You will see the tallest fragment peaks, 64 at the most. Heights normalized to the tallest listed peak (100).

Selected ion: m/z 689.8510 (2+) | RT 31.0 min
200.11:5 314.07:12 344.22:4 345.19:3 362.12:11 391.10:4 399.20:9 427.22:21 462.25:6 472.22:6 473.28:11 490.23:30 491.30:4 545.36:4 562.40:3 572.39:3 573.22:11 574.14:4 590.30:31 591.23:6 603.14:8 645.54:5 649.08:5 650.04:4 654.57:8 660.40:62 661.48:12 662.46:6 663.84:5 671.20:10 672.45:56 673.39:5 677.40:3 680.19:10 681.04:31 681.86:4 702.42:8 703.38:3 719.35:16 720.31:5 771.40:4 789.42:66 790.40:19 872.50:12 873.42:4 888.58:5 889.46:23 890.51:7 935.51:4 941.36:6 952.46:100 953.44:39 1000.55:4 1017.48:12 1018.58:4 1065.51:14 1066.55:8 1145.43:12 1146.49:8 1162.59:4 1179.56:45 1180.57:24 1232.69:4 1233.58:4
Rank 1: AQNLYEGIQQSK (99%)
Intensity explained: 82% | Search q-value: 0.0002 | Measured neutral mass: 1377.687 Da | Order not fixed by the main ion series: A1-Q2, G7-I8
Marked peaks: 362.12 [y3]; 490.23 [y4]; 660.40 [y6]; 789.42 [y7]; 952.46 [y8]; 1065.51 [y9]; 1179.56 [y10]; 200.11 [b2]; 314.07 [b3]; 427.22 [b4]; 590.30 [b5]; 719.35 [b6]; 889.46 [b8]; 1017.48 [b9]; 1145.43 [b10]; 1232.69 [b11]; 344.22 [y3-H2O]; 472.22 [y4-H2O]; 473.28 [y4-NH3]; 771.40 [y7-H2O]; 935.51 [y8-NH3]; 1162.59 [y10-NH3]; 572.39 [b5-H2O]; 573.22 [b5-NH3]; 702.42 [b6-NH3]; 872.50 [b8-NH3]; 1000.55 [b9-NH3]; 399.20 [a4]; 562.40 [a5]; 681.04 [parent-H2O^2+]; 491.30 [y4 M+1]; 574.14 [b5-NH3 M+1]; 591.23 [b5 M+1]; 661.48 [y6 M+1]; 703.38 [b6-NH3 M+1]; 720.31 [b6 M+1]; 790.40 [y7 M+1]; 873.42 [b8-NH3 M+1]; 890.51 [b8 M+1]; 953.44 [y8 M+1]; 1018.58 [b9 M+1]; 1066.55 [y9 M+1]; 1146.49 [b10 M+1]; 1180.57 [y10 M+1]; 1233.58 [b11 M+1]

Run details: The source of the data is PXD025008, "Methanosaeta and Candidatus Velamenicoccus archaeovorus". Experimental condition: run type: fraction series; organism: Methanosaeta and Candidatus Velamenicoccus archaeovorus (enrichment culture); material: cells; medium: methanogenic medium with limonene as carbon source; extract: 10 000 S pellet (10kS cells); fraction: gel slice 01. Proteolysis was carried out with trypsin. Instrument = LTQ Orbitrap Velos; fragmentation = CID. Expect fragment mass errors of up to 0.5 m/z.